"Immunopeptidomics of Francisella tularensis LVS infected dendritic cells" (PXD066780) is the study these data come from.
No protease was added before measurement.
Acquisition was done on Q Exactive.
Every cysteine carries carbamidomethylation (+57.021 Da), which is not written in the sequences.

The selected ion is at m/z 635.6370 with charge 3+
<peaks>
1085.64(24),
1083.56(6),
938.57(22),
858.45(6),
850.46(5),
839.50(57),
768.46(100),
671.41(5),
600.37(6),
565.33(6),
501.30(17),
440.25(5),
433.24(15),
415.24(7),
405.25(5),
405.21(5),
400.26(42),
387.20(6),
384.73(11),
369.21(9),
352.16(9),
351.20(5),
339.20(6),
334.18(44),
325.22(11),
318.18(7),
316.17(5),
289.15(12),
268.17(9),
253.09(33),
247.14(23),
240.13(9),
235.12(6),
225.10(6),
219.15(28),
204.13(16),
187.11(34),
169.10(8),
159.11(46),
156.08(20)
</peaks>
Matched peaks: 253.09: b2 | 156.08: y1 | 352.16: b3 | 225.10: a2 | 850.46: y7
Ranking: {"DHVDFSQPEPHTVLFH": "probable"}
Modified residues: none; Error: +2.0 ppm; Bonds covered: 4 of 15; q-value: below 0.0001; Protein: Semaphorin-7A (Sema7a, Q9QUR8)